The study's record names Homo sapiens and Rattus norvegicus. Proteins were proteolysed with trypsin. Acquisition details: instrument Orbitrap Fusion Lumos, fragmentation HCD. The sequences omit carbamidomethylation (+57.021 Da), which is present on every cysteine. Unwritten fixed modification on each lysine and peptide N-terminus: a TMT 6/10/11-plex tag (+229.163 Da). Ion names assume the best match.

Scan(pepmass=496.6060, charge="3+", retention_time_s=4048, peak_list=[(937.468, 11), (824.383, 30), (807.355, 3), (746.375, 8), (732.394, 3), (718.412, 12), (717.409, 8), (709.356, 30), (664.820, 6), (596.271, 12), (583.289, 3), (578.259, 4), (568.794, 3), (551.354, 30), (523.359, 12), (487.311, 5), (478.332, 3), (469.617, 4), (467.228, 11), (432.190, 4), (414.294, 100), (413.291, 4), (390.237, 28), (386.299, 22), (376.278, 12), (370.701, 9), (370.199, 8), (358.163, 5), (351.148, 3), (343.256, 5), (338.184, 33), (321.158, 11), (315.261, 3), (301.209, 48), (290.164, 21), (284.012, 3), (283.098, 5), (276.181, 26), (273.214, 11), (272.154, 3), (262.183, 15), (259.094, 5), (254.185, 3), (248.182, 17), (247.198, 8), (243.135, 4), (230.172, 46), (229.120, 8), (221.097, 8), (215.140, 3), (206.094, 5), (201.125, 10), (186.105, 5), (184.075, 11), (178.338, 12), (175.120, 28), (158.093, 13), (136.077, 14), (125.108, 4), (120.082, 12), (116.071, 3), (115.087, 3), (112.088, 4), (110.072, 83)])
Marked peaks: y(1) +R (175.120); y(2) +Y (338.184); y(3) +E (467.228); y(4) +E (596.271); y(5) +L (709.356); y(6) +D (824.383); y(7) +L (937.468); b(1) +A (301.209); b(2) +I (414.294); b(3) +H (551.354); b(3) 2+ (276.181); b(5) 2+ +LD (390.237); y(1)-NH3 (158.093); y(2)-NH3 (321.158); y(4)-H2O (578.259); y(6)-NH3 (807.355); a(1) (273.214); a(2) (386.299); a(3) (523.359); LD-CO internal (201.125); LE-CO internal (215.140); LD internal (229.120); LE internal (243.135); EE internal (259.094); DLE internal (358.163); Imm-H (110.072); Imm-R-NH3 (112.088); Imm-Y (136.077); intact tag (230.172)
Top hit: AIHLDLEEYR - 99%
Modified residues: only the fixed ones
Monoisotopic mass: 1486.7983 Da
Precursor error: -1.4 ppm
Intensity explained: 73%
Backbone bonds with an ion: 9 of 9
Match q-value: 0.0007
Protein: Beta-Ala-His dipeptidase (CNDP1, Q96KN2)
Observed mass: 1486.796 Da